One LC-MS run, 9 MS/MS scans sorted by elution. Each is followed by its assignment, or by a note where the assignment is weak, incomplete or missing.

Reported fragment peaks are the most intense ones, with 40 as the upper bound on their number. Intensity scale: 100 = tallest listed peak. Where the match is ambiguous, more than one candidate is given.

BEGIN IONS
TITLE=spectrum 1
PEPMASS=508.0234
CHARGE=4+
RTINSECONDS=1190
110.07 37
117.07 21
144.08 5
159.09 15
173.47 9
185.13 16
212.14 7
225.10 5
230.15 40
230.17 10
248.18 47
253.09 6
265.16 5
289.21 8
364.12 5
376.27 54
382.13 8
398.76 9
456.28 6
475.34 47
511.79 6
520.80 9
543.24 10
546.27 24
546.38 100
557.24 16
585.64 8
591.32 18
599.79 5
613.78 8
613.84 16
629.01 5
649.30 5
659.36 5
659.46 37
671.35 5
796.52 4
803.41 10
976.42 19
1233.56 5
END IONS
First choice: (tmt)-SLSND(cam)WEDHLAVK(tmt)
Estimated probability: 0.60
Matched peaks:
y1: 376.27
y2: 475.34
y3: 546.38
y4: 659.46
y5: 796.52
y5 2+: 398.76
y6 2+: 456.28
y7 2+: 520.80
y8 2+: 613.84
b5: 803.41
b8: 1233.56
y7-H2O 2+: 511.79
a1: 289.21
internal LA: 185.13
internal DH-CO: 225.10
internal DH: 253.09
internal EDH-H2O: 364.12
internal EDH: 382.13
imm(H): 110.07
imm(W): 159.09
whole tag: 230.17

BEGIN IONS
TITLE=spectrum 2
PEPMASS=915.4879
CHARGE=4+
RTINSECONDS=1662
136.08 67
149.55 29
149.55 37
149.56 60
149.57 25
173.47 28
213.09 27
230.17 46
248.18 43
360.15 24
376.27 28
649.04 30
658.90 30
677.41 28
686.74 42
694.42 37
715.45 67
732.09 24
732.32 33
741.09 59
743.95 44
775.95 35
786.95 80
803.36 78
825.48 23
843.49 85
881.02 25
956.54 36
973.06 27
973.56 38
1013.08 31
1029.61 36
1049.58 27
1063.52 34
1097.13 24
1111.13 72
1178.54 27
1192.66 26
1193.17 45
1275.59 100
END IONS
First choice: (tmt)-K(tmt)EM(cam)ASMK(tmt)PLPSIYYPDFIAANQEDR
Estimated probability: 0.20
Next best: (tmt)-K(tmt)E(cam)MASMK(tmt)PLPSIYYPDFIAANQEDR [0.10]; (tmt)-K(tmt)EMASM(cam)K(tmt)PLPSIYYPDFIAANQEDR [0.10]
The doubt is over which residue is modified.
Matched peaks (top candidate):
y6: 732.32
y7: 803.36
y9: 1063.52
y10: 1178.54
y11: 1275.59
b7 2+: 775.95
b9 2+: 881.02
b11 2+: 973.06
b11 3+: 649.04
b12 2+: 1029.61
b12 3+: 686.74
b13 2+: 1111.13
b13 3+: 741.09
b14 2+: 1192.66
internal PD: 213.09
internal PDF: 360.15
imm(Y): 136.08
whole tag: 230.17
b11 2+ M+1: 973.56
b14 2+ M+1: 1193.17

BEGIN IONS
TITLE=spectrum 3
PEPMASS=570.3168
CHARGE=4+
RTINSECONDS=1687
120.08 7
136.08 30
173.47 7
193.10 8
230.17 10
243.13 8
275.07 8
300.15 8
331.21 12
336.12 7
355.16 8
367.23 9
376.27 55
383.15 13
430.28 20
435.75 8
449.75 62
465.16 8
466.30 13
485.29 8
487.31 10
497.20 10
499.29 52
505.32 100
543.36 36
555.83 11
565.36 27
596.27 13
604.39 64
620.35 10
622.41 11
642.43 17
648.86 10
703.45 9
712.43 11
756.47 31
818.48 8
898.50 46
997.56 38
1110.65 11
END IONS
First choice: (tmt)-HVVFGEVLEGYDVVEK(tmt) as its M+1 isotope
Estimated probability: 0.99
Calculated mass: 2276.2458 Da; Explained intensity: 75%; Bonds covered: 14 of 15; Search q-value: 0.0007; Order not fixed by the main ion series: G5-E6
Matched peaks:
y1: 376.27
y2: 505.32
y3: 604.39
y4: 703.45
y5: 818.48
b1: 367.23
b2: 466.30
b3: 565.36
b4: 712.43
b6: 898.50
b6 2+: 449.75
b7: 997.56
b7 2+: 499.29
b8: 1110.65
b8 2+: 555.83
b9 2+: 620.35
b10 2+: 648.86
y2-H2O: 487.31
internal LE: 243.13
internal LEG: 300.15
internal GYD: 336.12
internal EGYD: 465.16
imm(F): 120.08
imm(Y): 136.08
whole tag: 230.17

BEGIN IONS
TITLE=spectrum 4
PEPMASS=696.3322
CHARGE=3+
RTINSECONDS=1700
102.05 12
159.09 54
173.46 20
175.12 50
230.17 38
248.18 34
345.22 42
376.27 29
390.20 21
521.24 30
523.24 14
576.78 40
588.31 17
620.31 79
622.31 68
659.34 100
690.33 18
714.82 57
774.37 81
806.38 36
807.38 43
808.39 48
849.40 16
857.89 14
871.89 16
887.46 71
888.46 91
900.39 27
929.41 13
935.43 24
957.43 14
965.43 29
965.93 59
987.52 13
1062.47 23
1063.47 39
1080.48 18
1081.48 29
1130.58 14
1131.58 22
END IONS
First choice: (tmt)-C(cam)MVWEGSVLDANEGIR + a sodium ion in place of a proton (+21.982 Da) (site open)
Estimated probability: 0.90
Matched peaks:
y1: 175.12
y3: 345.22
y5: 588.31
y6: 659.34
y7: 774.37
y8: 887.46
y11: 1130.58
y15 2+: 849.40
b1: 390.20
b2: 521.24
b3: 620.31
b4: 806.38
prec-H2O 3+: 690.33
imm(E): 102.05
imm(W): 159.09
whole tag: 230.17

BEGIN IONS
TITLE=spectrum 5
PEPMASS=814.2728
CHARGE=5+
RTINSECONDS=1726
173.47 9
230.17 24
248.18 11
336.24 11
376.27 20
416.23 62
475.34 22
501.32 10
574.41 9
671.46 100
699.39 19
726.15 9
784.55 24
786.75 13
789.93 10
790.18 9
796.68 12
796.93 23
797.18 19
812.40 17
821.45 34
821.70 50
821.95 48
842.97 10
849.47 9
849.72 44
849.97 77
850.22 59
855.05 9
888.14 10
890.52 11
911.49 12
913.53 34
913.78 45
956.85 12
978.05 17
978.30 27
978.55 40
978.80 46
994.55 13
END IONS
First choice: (tmt)-ADPSPDK(tmt)IDLGIGAYRDDNAK(tmt)PWVLPVVK(tmt) as its M+1 isotope
Estimated probability: 0.85
Calculated mass: 4065.3074 Da; Explained intensity: 33%; Bonds covered: 9 of 28; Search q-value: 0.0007; Order not fixed by the main ion series: A1-D2, P3-D6, K7-D9, L10-D18, N19-V24
Matched peaks:
y1: 376.27
y2: 475.34
y3: 574.41
y4: 671.46
y4 2+: 336.24
y5: 784.55
y11 2+: 855.05
y20 3+: 890.52
b2: 416.23
b6: 812.40
b9 2+: 699.39
b18 3+: 786.75
whole tag: 230.17

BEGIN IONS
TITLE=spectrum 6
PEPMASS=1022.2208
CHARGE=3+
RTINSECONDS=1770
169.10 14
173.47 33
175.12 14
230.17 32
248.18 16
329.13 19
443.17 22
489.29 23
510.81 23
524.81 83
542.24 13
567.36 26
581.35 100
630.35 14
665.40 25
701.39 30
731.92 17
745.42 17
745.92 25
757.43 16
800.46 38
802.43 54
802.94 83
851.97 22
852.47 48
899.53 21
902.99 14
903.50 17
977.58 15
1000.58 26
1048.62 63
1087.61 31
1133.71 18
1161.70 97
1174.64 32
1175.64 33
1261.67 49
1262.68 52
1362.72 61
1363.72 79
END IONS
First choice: (tmt)-E(cam)K(tmt)GFAIPAC(cam)NVTSSSTVVAALEAAR
Estimated probability: 0.70
Matched peaks:
y1: 175.12
y6: 630.35
y7: 701.39
y8: 800.46
y9: 899.53
y10: 1000.58
y11: 1087.61
y12: 1174.64
y13: 1261.67
y14: 1362.72
b4: 977.58
b4 2+: 489.29
b5: 1048.62
b5 2+: 524.81
b6: 1161.70
b6 2+: 581.35
b8 2+: 665.40
b9 2+: 745.42
b10 2+: 802.43
b11 2+: 851.97
a6: 1133.71
internal PA: 169.10
internal PAC(cam): 329.13
internal PAC(cam)N: 443.17
internal PAC(cam)NV: 542.24
whole tag: 230.17
b9 2+ M+1: 745.92
b10 2+ M+1: 802.94
y12 M+1: 1175.64
y13 M+1: 1262.68
y14 M+1: 1363.72

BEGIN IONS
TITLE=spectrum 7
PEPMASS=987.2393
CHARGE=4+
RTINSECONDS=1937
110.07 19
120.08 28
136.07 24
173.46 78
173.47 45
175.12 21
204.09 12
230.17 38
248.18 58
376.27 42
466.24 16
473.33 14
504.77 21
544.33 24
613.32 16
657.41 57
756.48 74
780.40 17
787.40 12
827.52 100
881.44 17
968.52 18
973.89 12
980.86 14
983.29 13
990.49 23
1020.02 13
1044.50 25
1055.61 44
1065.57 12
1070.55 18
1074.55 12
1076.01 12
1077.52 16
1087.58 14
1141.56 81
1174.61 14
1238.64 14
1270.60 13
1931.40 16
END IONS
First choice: (tmt)-NSLLVAPMPTASTSQILGNNEC(cam)FEPYTSNIYQR as its M+1 isotope
Estimated probability: 0.85
Calculated mass: 3943.9287 Da; Explained intensity: 52%; Bonds covered: 12 of 32; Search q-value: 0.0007; Order not fixed by the main ion series: N1-L3, P7-M8, P9-F23, S28-I30, Y31-Q32
Matched peaks:
y1: 175.12
y3: 466.24
y6: 780.40
y7: 881.44
y8: 1044.50
y9: 1141.56
y10: 1270.60
b3: 544.33
b4: 657.41
b5: 756.48
b6: 827.52
b8: 1055.61
imm(F): 120.08
imm(Y): 136.07
whole tag: 230.17

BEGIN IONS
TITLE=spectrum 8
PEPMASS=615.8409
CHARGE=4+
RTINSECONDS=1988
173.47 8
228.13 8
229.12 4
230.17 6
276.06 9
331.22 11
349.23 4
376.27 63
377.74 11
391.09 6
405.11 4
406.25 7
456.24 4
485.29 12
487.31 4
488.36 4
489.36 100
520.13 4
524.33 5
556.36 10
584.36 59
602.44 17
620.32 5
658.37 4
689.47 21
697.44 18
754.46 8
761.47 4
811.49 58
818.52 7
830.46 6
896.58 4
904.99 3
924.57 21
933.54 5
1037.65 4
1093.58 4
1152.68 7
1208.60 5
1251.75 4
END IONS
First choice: (tmt)-TPGVIGGLLDVDC(cam)DESIIK(tmt) as its M+1 isotope
Estimated probability: 0.99
Calculated mass: 2458.3395 Da; Explained intensity: 87%; Bonds covered: 17 of 18; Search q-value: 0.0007; Order not fixed by the main ion series: P2-G3
Matched peaks:
y1: 376.27
y2: 489.36
y3: 602.44
y4: 689.47
y5: 818.52
y6: 933.54
y7: 1093.58
y8: 1208.60
b1: 331.22
b3: 485.29
b4: 584.36
b5: 697.44
b6: 754.46
b7: 811.49
b8: 924.57
b9: 1037.65
b10: 1152.68
b11: 1251.75
a4: 556.36
a8: 896.58
internal IGG: 228.13
internal LD: 229.12
internal DC(cam): 276.06
internal DC(cam)D: 391.09
internal C(cam)DE: 405.11
internal DC(cam)DE: 520.13
whole tag: 230.17

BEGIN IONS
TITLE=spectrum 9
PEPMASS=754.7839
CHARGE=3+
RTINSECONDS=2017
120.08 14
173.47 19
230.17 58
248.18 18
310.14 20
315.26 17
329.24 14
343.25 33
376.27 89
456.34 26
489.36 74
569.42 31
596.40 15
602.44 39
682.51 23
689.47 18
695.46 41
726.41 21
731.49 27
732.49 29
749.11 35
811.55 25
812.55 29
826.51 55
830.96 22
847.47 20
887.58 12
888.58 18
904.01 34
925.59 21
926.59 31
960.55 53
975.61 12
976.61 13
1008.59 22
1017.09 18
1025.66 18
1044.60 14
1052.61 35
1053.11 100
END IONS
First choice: none found

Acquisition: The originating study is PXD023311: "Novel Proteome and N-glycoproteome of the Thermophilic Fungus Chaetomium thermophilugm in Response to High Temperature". The sample analysed here came from Thermochaetoides thermophila. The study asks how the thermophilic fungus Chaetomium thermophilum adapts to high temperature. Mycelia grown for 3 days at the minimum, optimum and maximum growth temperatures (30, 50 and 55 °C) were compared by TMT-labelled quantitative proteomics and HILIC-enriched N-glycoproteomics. Conditions of this sample: strain: CGMCC 3.17990; material: mycelium; medium: CCM medium; time: 3 days growth; temperature: 30, 50 and 55 °C mixed in one TMT set; fraction: 14. Protein digestion was performed with trypsin. Which instrument and fragmentation? Q Exactive Plus and HCD.